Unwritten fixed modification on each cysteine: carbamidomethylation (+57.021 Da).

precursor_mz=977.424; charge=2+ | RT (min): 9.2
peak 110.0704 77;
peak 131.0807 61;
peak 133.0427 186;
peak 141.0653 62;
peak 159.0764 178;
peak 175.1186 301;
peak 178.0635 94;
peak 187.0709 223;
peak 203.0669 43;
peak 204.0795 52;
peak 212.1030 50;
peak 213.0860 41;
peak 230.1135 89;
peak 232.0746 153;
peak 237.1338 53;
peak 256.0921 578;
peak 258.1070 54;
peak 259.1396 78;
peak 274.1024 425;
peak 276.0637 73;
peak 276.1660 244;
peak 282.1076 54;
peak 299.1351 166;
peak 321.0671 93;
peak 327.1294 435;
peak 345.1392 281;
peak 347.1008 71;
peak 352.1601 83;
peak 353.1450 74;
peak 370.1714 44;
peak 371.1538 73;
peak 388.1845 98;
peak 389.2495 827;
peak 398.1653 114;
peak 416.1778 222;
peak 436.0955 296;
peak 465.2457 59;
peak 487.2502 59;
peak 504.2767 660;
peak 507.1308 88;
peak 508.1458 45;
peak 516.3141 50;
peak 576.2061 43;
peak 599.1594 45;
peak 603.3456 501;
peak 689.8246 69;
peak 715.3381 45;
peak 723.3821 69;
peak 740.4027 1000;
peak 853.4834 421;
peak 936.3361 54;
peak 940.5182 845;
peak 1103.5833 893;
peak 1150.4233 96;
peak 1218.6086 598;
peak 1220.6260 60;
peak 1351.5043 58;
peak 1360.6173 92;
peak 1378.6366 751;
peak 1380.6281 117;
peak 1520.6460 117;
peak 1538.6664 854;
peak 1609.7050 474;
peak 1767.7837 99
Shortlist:
* ADSAACCDYSLHVDITR [99%]
Modified residues: only the fixed ones
Theoretical neutral mass: 1952.8357 Da
Share of listed intensity explained: 91%
Bond coverage: 15 of 16
Residues the ladder does not order: A1-D2
Matched peaks: 740.4027 is y6, 1103.5833 is y9, 1538.6664 is y12, 940.5182 is y8, 389.2495 is y3, 1378.6366 is y11, 504.2767 is y4, 1218.6086 is y10, 256.0921 is b3-H2O, 603.3456 is y5, 1609.7050 is y13, 327.1294 is b4-H2O, 274.1024 is b3, 853.4834 is y7, 175.1186 is y1, 436.0955 is internal CCD, 345.1392 is b4, 276.1660 is y2, 187.0709 is b2, 416.1778 is b5, 133.0427 is immonium C(cam), 159.0764 is a2, 232.0746 is internal AC, 1520.6460 is y12-H2O, 398.1653 is b5-H2O, 1767.7837 is y15, 388.1845 is a5, 321.0671 is internal CC, 1360.6173 is y11-H2O, 230.1135 is internal SAA, 507.1308 is internal ACCD, 352.1601 is internal HVD, 259.1396 is y2-NH3, 110.0704 is immonium H, 276.0637 is internal CD, 689.8246 is y11^2, 723.3821 is y6-NH3, 487.2502 is y4-NH3, 465.2457 is internal LHVD, 1351.5043 is b12, 237.1338 is internal HV, 204.0795 is internal AC-CO, 212.1030 is internal SAA-H2O, 599.1594 is internal CCDY, 203.0669 is internal DS, 576.2061 is b6

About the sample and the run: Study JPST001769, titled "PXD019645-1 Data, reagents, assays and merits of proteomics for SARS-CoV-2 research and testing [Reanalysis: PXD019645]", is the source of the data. The proteins were cleaved with trypsin. Analysis was carried out on Orbitrap Fusion Lumos.